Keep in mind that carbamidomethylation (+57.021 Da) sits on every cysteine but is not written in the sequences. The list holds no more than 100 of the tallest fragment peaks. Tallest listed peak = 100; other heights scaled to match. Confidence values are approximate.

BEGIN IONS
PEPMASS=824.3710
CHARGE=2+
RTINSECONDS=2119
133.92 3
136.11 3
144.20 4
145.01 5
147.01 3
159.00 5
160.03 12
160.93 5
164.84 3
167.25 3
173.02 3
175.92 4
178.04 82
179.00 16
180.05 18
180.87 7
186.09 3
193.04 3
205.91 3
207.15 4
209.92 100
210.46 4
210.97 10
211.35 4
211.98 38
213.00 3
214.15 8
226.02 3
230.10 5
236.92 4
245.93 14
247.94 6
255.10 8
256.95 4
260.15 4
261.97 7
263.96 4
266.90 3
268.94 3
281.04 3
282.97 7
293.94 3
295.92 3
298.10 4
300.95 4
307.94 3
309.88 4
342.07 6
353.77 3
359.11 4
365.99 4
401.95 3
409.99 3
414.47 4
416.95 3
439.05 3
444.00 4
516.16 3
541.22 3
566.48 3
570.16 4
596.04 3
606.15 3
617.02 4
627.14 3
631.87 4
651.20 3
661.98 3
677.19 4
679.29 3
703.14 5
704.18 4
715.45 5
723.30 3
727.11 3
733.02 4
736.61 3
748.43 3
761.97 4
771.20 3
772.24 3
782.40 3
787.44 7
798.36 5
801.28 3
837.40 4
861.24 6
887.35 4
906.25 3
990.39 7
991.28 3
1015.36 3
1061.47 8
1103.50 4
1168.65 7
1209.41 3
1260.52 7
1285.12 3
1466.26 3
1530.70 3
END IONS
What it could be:
1. GDGASGAAAEEDEELVK (very high)
PTMs: none
Formula: C66H106N18O31
Monoisotopic mass: 1646.7271 Da
Intensity explained: 18%
Precursor neutral mass: 1646.727 Da
Order not fixed by the main ion series: G1-D2, G6-A7, E11-E14
Identified fragments: 145.01 [a2]; 147.01 [y1]; 173.02 [b2]; 211.98 [b3-H2O]; 230.10 [b3]; 245.93 [y2]; 282.97 [b4-H2O]; 300.95 [b4]; 359.11 [y3]; 516.16 [b7]; 861.24 [y7]; 990.39 [y8]; 991.28 [y8 13C]; 1061.47 [y9]; 1260.52 [y12]

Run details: The digestion used trypsin. Fragmentation was done with HCD. Low-resolution MS/MS; allow 0.5 m/z on fragment masses.